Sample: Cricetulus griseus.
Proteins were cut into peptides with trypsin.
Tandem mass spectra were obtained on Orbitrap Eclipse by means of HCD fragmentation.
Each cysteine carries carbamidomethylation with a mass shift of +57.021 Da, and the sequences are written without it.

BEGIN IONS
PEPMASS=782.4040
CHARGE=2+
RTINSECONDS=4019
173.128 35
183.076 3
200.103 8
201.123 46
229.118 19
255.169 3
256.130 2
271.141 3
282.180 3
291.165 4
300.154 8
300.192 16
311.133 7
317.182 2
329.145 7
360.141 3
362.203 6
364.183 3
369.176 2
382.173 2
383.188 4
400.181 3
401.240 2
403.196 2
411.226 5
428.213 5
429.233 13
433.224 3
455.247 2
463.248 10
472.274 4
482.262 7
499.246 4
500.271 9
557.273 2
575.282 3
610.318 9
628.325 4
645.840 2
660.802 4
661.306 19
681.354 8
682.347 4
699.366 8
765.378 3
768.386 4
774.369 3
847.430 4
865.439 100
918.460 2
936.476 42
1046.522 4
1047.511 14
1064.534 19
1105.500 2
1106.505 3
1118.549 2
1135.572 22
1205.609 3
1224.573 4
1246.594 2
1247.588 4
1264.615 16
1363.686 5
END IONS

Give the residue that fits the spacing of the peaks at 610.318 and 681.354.
A gap of 71.036 fits alanine (A), residue mass 71.037.

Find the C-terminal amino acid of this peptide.
K (lysine).

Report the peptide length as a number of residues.
Length: 16 residues.

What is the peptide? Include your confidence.
SIVEAQAPSAFTAGSK
Confidence: 99%

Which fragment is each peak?
291.17 is y3; 362.20 is y4; 463.25 is y5; 610.32 is y6; 681.35 is y7; 768.39 is y8; 865.44 is y9; 433.22 is y9^2+; 936.48 is y10; 1064.53 is y11; 1135.57 is y12; 1264.62 is y13; 1363.69 is y14; 682.35 is y14^2+; 201.12 is b2; 300.19 is b3; 429.23 is b4; 500.27 is b5; 628.33 is b6; 699.37 is b7; 847.43 is y9-18; 918.46 is y10-18; 1046.52 is y11-18; 1047.51 is y11-17; 1118.55 is y12-17; 1246.59 is y13-18; 1247.59 is y13-17; 282.18 is b3-18; 411.23 is b4-18; 482.26 is b5-18; 173.13 is a2; 401.24 is a4; 472.27 is a5; 200.10 is internal AQ; 229.12 is internal VE; 256.13 is internal APS; 271.14 is internal AQA; 300.15 is internal VEA; 311.13 is internal EAQ-18; 329.15 is internal EAQ; 400.18 is internal EAQA; 403.20 is internal PSAF; 428.21 is internal VEAQ; 575.28 is internal PSAFTA

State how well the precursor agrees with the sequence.
Theoretical m/z = 782.4043, thus error = -0.4 ppm.